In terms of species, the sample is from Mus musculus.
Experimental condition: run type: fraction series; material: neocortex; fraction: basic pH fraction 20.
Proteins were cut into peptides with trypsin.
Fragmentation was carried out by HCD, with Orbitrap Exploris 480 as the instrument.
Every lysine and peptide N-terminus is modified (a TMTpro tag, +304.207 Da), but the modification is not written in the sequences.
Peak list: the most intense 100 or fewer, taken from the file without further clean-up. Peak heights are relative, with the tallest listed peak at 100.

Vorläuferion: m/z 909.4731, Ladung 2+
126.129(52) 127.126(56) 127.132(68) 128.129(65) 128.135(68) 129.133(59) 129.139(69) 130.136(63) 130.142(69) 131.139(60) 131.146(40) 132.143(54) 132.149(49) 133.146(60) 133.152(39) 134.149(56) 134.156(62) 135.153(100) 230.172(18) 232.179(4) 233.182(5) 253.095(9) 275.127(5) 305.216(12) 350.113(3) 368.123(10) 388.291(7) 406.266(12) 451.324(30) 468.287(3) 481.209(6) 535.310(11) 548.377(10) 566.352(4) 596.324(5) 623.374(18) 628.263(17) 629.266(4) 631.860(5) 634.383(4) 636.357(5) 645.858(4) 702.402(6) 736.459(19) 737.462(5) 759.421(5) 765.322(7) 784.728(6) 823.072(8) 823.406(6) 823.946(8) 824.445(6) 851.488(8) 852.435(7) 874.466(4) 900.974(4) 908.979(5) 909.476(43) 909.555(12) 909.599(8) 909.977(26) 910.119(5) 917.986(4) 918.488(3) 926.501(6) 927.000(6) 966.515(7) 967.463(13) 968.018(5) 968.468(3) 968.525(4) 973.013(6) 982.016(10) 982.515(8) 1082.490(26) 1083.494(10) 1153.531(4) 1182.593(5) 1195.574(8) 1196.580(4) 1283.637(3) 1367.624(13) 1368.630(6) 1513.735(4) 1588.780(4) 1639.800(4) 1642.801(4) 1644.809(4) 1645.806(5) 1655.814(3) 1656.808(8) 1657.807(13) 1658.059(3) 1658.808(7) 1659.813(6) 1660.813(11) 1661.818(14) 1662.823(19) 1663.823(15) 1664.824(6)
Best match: TETSEDDLGDK
Confidence: 0.99
Next best: none in contention
Modifications: only the fixed ones
Elemental formula: C63[13C]14H126N14[15N]4O31
Explained intensity: 78%
Cleavages seen: 9 of 10
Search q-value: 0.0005
From protein: Receptor expression-enhancing protein 2 (Reep2, Q8VCD6)
Taxon: Mus musculus
Measured neutral mass: 1816.932 Da
Stretches of unproven order: S4-E5
What each peak is: 451.32 = y1 +K, 566.35 = y2 +D, 623.37 = y3 +G, 736.46 = y4 +L, 851.49 = y5 +D, 966.52 = y6 +D, 1182.59 = y8 +SE, 1283.64 = y9 +T, 406.27 = b1 +T, 535.31 = b2 +E, 636.36 = b3 +T, 852.44 = b5 +SE, 967.46 = b6 +D, 1082.49 = b7 +D, 1195.57 = b8 +L, 1367.62 = b10 +GD, 824.45 = a5, 909.48 = precursor++, 305.22 = intact tag, 126.13 = reporter, 127.13 = reporter, 127.13 = reporter, 128.13 = reporter, 128.14 = reporter, 129.13 = reporter, 129.14 = reporter, 130.14 = reporter, 130.14 = reporter, 131.14 = reporter, 131.15 = reporter, 132.14 = reporter, 132.15 = reporter, 133.15 = reporter, 133.15 = reporter, 134.15 = reporter, 134.16 = reporter, 135.15 = reporter, 737.46 = y4 isotope, 909.98 = precursor++ isotope, 968.47 = b6 isotope, 1083.49 = b7 isotope, 1196.58 = b8 isotope, 1368.63 = b10 isotope